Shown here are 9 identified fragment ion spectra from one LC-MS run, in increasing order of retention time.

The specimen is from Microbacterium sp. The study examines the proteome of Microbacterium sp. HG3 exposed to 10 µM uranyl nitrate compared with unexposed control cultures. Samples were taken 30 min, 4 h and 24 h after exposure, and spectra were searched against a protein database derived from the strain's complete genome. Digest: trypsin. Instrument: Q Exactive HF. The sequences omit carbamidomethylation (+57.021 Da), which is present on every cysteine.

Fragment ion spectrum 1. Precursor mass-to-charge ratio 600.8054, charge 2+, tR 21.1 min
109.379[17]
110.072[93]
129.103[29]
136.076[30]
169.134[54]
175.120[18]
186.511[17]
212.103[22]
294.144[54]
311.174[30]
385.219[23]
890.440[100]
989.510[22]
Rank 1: NPVGSFDVHTK (fairly high, 90%)
Formula: C53H81N15O17; Error: +2.3 ppm; Backbone bonds with an ion: 3 of 10
Assignments: 385.219 y3; 890.440 y8; 989.510 y9; 212.103 b2; 311.174 b3; 129.103 y1-18; 294.144 b3-17; 110.072 imm. H

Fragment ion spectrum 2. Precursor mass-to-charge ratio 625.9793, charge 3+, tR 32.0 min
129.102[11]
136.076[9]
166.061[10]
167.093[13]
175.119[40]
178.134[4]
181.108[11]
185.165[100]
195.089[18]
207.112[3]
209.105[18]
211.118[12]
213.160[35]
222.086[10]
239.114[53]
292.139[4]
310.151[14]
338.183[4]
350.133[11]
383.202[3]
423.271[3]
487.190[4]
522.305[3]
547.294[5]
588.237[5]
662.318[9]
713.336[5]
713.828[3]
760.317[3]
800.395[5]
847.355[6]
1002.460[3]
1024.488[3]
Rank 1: LVTHAYDVLSDDESRR (fairly high, 90%)
Formula: C79H126N24O29; Error: +2.0 ppm; Backbone bonds with an ion: 7 of 15
Assignments: 175.119 y1; 547.294 y4; 662.318 y5; 713.336 y12(2+); 213.160 b2; 522.305 b5; 800.395 b7; 760.317 y6-17; 847.355 y7-17; 185.165 a2; 181.108 int. HA-28; 209.105 int. HA; 211.118 int. TH-28; 239.114 int. TH; 292.139 int. THA-18; 310.151 int. THA; 338.183 int. VTH; 350.133 int. AYD; 487.190 int. HAYD; 136.076 imm. Y

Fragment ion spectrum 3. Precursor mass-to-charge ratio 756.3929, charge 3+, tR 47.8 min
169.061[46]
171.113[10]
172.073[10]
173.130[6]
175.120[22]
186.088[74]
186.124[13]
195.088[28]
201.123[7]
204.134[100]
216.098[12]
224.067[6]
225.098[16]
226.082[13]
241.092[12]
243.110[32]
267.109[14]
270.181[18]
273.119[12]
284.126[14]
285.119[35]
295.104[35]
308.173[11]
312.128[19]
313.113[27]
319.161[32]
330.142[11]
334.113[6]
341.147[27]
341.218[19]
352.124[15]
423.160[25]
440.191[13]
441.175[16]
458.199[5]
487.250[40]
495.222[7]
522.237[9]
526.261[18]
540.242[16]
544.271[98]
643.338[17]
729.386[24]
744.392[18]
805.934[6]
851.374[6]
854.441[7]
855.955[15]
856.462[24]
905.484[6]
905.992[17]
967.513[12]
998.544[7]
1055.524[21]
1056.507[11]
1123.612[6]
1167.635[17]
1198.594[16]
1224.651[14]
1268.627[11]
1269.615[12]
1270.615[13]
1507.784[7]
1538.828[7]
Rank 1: ANGSQVTVGVRPEDITVGPADGK (high, 99%)
Formula: C95H159N29O35; Error: +0.7 ppm; Backbone bonds with an ion: 12 of 22
Assignments: 204.134 y2; 319.161 y3; 487.250 y5; 544.271 y6; 643.338 y7; 744.392 y8; 1198.594 y12; 855.955 y17(2+); 905.484 y18(2+); 186.088 b2; 243.110 b3; 330.142 b4; 458.199 b5; 186.124 y2-18; 526.261 y6-18; 169.061 b2-17; 225.098 b3-18; 226.082 b3-17; 312.128 b4-18; 313.113 b4-17; 440.191 b5-18; 441.175 b5-17; 540.242 b6-17; 172.073 int. NG; 173.130 int. VT-28; 201.123 int. VT; 216.098 int. SQ; 273.119 int. GSQ; 284.126 int. PAD; 341.147 int. GPAD; 856.462 y17(2+)+i

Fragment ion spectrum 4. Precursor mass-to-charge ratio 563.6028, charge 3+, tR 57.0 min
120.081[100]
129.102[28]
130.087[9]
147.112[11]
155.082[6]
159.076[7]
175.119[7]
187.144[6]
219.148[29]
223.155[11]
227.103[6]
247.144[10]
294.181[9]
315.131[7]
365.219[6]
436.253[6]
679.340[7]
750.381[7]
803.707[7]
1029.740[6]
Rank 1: VFFSNSGAEANEAAFK (fairly high, 90%)
Formula: C76H109N19O25; Error: +1.4 ppm; Backbone bonds with an ion: 7 of 15
Assignments: 147.112 y1; 294.181 y2; 365.219 y3; 436.253 y4; 679.340 y6; 750.381 y7; 247.144 b2; 129.102 y1-18; 130.087 y1-17; 219.148 a2; 315.131 int. EAN; 120.081 imm. F

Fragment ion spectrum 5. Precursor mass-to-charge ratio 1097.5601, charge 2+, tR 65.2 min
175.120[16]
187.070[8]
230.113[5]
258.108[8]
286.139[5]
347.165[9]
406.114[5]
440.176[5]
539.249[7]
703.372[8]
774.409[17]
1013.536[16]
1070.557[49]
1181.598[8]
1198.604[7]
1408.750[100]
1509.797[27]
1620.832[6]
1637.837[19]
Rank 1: EAAGEVQTPLQGPAAASLGVGDR (fairly high, 90%)
Formula: C92H152N28O34; Error: +1.4 ppm; Backbone bonds with an ion: 9 of 22
Assignments: 175.120 y1; 347.165 y3; 703.372 y7; 774.409 y8; 1013.536 y11; 1070.557 y12; 1198.604 y13; 1408.750 y15; 1509.797 y16; 1620.832 y17-17; 440.176 b5-18; 539.249 b6-18; 187.070 int. GE; 230.113 int. QT; 258.108 int. AGE; 286.139 int. GEV

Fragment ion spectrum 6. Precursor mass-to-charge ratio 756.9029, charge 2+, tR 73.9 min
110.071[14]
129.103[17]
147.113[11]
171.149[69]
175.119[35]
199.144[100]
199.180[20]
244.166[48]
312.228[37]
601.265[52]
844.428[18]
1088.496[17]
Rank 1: VVLLDEPSMGLDPK (fairly high, 90%)
Formula: C67H113N15O22S; Error: +0.5 ppm; Backbone bonds with an ion: 6 of 13
Assignments: 147.113 y1; 244.166 y2; 844.428 y8; 1088.496 y10; 199.144 b2; 312.228 b3; 129.103 y1-18; 171.149 a2; 601.265 int. PSMGLD

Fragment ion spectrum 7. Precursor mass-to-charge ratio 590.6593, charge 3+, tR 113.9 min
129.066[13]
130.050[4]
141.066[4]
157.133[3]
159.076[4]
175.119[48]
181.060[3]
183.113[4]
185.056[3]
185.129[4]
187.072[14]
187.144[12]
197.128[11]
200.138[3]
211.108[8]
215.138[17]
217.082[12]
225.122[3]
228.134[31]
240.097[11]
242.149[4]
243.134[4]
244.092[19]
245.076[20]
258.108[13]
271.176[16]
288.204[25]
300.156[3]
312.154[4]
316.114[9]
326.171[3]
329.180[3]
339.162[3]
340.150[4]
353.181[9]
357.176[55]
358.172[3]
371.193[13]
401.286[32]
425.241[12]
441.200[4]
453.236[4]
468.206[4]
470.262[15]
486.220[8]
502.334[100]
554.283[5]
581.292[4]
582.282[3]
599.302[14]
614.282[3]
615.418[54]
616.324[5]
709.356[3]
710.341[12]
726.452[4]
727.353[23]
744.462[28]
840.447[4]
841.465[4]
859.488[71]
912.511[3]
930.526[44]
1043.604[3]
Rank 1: LNEIEQIADEITIIR (high, 99%)
Formula: C77H132N20O27; Error: -0.6 ppm; Backbone bonds with an ion: 13 of 14
Assignments: 175.119 y1; 288.204 y2; 401.286 y3; 502.334 y4; 615.418 y5; 744.462 y6; 859.488 y7; 930.526 y8; 1043.604 y9; 228.134 b2; 357.176 b3; 470.262 b4; 599.302 b5; 840.447 b7; 271.176 y2-17; 726.452 y6-18; 912.511 y8-18; 211.108 b2-17; 339.162 b3-18; 340.150 b3-17; 453.236 b4-17; 581.292 b5-18; 582.282 b5-17; 709.356 b6-18; 710.341 b6-17; 200.138 a2; 329.180 a3; 157.133 int. IA-28; 159.076 int. AD-28; 185.129 int. IA; 187.072 int. AD; 187.144 int. IT-28; 197.128 int. IT-18; 215.138 int. IT; 217.082 int. DE-28; 225.122 int. EI-18; 240.097 int. EQ-18; 242.149 int. QI; 243.134 int. EI; 244.092 int. NE; 245.076 int. DE; 258.108 int. EQ; 300.156 int. IAD; 316.114 int. ADE; 353.181 int. IEQ-18; 371.193 int. IEQ; 486.220 int. NEIE

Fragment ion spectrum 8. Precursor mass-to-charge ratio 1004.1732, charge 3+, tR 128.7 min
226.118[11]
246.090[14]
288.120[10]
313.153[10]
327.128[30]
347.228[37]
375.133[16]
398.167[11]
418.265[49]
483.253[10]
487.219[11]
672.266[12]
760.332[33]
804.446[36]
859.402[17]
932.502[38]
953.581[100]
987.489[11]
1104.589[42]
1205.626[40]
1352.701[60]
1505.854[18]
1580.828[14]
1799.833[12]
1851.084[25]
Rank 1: MNETAAAAVAGTATVADIFTTAQDTAVASLK (fairly high, 90%)
Formula: C128H212N34O47S; Error: +0.4 ppm; Backbone bonds with an ion: 12 of 30
Assignments: 347.228 y3; 418.265 y4; 804.446 y8; 932.502 y9; 1104.589 y11; 1205.626 y12; 1352.701 y13; 1580.828 y15; 246.090 b2; 375.133 b3; 760.332 b8; 859.402 b9; 672.266 b7-17; 288.120 int. DTA

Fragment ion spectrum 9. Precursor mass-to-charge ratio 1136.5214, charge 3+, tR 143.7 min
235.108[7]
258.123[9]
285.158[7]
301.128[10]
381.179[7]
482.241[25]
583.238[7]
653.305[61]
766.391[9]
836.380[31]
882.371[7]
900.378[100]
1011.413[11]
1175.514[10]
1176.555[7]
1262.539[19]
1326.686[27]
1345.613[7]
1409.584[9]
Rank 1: (pyro)-QIAWNGLGYEEDPAGSLTLFSFQPGYSDSM(ox)K (fairly high, 90%)
Formula: C154H219N35O51S; Error: +2.5 ppm; Backbone bonds with an ion: 8 of 30
Assignments: 381.179 y3; 583.238 y5; 900.378 y8; 1175.514 y10; 1262.539 y11; 482.241 b4; 653.305 b6; 766.391 b7; 836.380 y8-64; 882.371 y8-18; 1011.413 y9-17; 1345.613 y12-64; 235.108 int. FS; 258.123 int. AW; 285.158 int. NGL; 301.128 int. WN